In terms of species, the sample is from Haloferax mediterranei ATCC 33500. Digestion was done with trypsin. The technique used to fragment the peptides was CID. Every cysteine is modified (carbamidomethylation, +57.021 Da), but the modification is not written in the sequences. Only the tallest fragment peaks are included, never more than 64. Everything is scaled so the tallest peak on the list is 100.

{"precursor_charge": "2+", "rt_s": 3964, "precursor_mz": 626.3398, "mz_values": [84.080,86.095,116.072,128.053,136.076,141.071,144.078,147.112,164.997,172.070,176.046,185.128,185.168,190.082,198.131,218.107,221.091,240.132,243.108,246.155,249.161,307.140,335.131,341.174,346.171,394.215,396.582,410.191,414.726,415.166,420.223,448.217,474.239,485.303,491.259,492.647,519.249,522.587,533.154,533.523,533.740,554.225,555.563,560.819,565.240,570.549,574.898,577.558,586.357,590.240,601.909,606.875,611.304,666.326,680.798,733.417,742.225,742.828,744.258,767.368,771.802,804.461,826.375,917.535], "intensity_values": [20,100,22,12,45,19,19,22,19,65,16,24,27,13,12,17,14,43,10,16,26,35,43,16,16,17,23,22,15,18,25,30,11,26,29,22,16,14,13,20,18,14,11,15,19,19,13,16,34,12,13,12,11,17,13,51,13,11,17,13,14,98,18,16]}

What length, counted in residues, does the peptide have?
A total of 13 residues.

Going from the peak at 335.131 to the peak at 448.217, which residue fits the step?
They sit 113.086 apart, and that matches leucine or isoleucine (L/I) (residue mass 113.084).

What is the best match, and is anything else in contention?
GGGYLAFTPAAVK
Chance of being right: 99%
Runners-up: nothing close

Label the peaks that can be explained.
immonium L/I: 86.095
y8: 804.461
b3: 172.070
y7: 733.417
immonium Y: 136.076
int(PAA): 240.132
b4: 335.131
a4: 307.140
y6: 586.357
b5: 448.217
a6: 491.259
y5: 485.303
a5: 420.223
int(LA): 185.128
y1: 147.112
immonium K-NH3: 84.080
a3: 144.078
y8-NH3^2+: 394.215
b7: 666.326
int(FTP): 346.171
b6: 519.249
y9: 917.535
int(GY): 221.091
b8: 767.368

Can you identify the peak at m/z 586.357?
m/z 586.357 is labelled y6, which refers to the last 6 residues (TPAAVK), charge 1+.